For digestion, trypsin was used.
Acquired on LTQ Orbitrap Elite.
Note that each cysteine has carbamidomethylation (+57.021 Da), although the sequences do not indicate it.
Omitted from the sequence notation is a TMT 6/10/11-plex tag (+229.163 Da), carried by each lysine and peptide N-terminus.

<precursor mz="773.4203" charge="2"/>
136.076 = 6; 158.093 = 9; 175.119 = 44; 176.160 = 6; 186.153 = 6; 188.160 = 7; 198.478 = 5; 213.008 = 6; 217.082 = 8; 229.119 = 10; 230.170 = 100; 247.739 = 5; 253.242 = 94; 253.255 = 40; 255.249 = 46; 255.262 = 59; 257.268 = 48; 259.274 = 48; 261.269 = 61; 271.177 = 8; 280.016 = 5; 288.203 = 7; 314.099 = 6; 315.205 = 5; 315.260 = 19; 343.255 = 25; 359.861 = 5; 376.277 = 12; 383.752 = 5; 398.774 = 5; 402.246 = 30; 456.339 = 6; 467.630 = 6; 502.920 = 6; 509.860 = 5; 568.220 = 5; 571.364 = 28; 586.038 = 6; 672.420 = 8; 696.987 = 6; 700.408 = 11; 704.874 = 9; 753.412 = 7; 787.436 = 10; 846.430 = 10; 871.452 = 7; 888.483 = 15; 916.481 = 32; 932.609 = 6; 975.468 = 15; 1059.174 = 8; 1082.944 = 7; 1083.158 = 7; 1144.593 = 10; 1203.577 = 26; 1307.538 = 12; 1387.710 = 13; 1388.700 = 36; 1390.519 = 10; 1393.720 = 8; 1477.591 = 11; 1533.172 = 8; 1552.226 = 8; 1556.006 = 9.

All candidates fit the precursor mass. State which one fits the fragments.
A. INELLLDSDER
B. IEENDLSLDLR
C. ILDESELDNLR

Best fit: C
How many b and y ions does each candidate match? 3 for A, 4 for B and 13 for C.

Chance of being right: 99%
Ions assigned: 175.12 [y1+]; 288.20 [y2+]; 402.25 [y3+]; 846.43 [y7+]; 975.47 [y8+]; 1203.58 [y10+]; 343.26 [b1+]; 456.34 [b2+]; 571.36 [b3+]; 700.41 [b4+]; 787.44 [b5+]; 916.48 [b6+]; 1144.59 [b8+]; 158.09 [y1-NH3+]; 271.18 [y2-NH3+]; 315.26 [a1+]; 888.48 [a6+]; 230.17 [tag ion]